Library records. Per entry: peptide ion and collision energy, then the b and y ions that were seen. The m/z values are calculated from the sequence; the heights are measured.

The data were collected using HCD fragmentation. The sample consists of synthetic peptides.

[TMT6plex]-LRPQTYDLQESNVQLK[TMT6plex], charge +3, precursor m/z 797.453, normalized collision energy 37
343.254   4 = b1
362.737   1 = b4++
376.276   48 = y1
413.261   2 = b5++
489.360   39 = y2
494.793   3 = b6++
499.355   8 = b2
552.306   100 = b7++
608.848   15 = b8++
617.418   34 = y3
672.877   37 = b9++
716.487   13 = y4
724.467   1 = b4
737.399   31 = b10++
780.915   15 = b11++
825.514   1 = b5
830.530   8 = y5
837.936   21 = b12++
887.470   6 = b13++
917.562   12 = y6
951.500   3 = b14++
988.578   2 = b6
1046.604   8 = y7
1103.605   29 = b7
1174.663   2 = y8
1216.689   9 = b8
1287.747   2 = y9
1344.747   4 = b9
1473.790   2 = b10
1560.822   1 = b11
1674.865   2 = b12

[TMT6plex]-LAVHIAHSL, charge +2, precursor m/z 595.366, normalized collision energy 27
110.071   24 = imm H
132.102   2 = y1
219.134   4 = y2
325.713   14 = b4++
343.254   3 = b1
356.193   58 = y3
382.255   13 = b5++
414.291   5 = b2
417.774   31 = b6++
427.230   28 = y4
486.303   100 = b7++
513.360   15 = b3
529.819   85 = b8++
540.314   11 = y5
650.419   38 = b4
677.373   4 = y6
763.503   43 = b5
834.540   65 = b6
847.478   2 = y8

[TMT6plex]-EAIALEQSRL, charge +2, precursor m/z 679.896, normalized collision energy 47
132.102   2 = y1
288.203   8 = y2
359.213   79 = b1
375.235   7 = y3
430.250   87 = b2
503.294   16 = y4
543.334   72 = b3
614.371   100 = b4
632.336   8 = y5
727.455   24 = b5
745.420   3 = y6
816.457   11 = y7
856.498   11 = b6
929.541   3 = y8
984.556   1 = b7
1000.579   7 = y9
1071.588   3 = b8

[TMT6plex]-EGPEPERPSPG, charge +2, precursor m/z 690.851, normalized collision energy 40
173.092   74 = y2
260.124   9 = y3
321.664   2 = y6++
357.177   13 = y4
359.213   61 = b1
416.234   26 = b2
512.767   39 = b7++
513.278   33 = y5
561.293   3 = b8++
604.809   9 = b9++
642.321   100 = y6
653.335   5 = b10++
739.382   83 = b5
868.425   26 = b6
965.469   19 = y9
1022.490   74 = y10

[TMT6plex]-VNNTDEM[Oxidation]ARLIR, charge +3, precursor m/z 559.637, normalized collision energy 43
175.119   100 = y1
279.198   4 = y4++
288.203   18 = y2
314.716   20 = y5++
329.239   46 = b1
401.287   29 = y3
443.282   51 = b2
452.755   2 = y7++
557.324   31 = b3
628.425   1 = y5
658.372   8 = b4
773.399   31 = b5
902.442   6 = b6

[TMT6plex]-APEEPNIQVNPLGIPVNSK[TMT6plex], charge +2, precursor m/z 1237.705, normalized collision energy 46
301.207   100 = b1
376.276   21 = y1
398.260   10 = b2
463.308   20 = y2
527.303   42 = b3
577.351   22 = y3
656.345   49 = b4
676.419   5 = y4
753.398   4 = b5
773.472   23 = y5
867.441   27 = b6
980.525   5 = b7
1108.584   4 = b8

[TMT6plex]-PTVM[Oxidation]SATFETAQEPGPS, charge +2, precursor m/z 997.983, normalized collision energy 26
203.103   24 = y2
260.124   13 = y3
357.177   100 = y4
486.219   6 = y5
614.278   2 = y6
674.374   1 = b4
786.363   2 = y8
832.444   3 = b6
933.491   5 = b7
1080.560   2 = b8
1209.602   4 = b9
1310.650   2 = b10
1381.687   5 = b11
1509.746   3 = b12
1638.788   27 = b13

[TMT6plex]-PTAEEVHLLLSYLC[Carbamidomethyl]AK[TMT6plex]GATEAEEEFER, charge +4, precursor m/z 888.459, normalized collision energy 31
175.119   12 = y1
497.264   100 = b7++
553.806   81 = b8++
610.348   75 = b9++
666.890   31 = b10++
710.406   12 = b11++
757.393   25 = b5
804.784   6 = b18+++
812.904   6 = y12++
856.461   44 = b6
899.125   6 = y21+++
928.438   31 = y14++
932.148   6 = y22+++
984.980   38 = y15++
1066.512   31 = y16++
1110.028   88 = y17++
1166.570   69 = y18++
1223.112   62 = y19++
1267.544   12 = y11
1279.654   25 = y20++

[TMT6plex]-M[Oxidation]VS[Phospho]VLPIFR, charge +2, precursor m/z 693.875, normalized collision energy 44
175.119   100 = y1
322.187   21 = y2
323.208   4 = y5++
377.206   21 = b1
435.271   3 = y3
476.274   6 = b2
532.324   62 = y4
645.408   23 = y5
744.477   17 = y6
855.425   3 = b5

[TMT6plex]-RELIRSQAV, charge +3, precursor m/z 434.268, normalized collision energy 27
118.086   100 = y1
189.123   42 = y2
193.639   36 = b1++
258.161   64 = b2++
314.703   19 = b3++
371.245   11 = b4++
449.295   19 = b5++
492.811   92 = b6++
556.841   25 = b7++
560.315   14 = y5
592.359   53 = b8++
673.399   11 = y6
786.483   44 = y7
915.526   17 = y8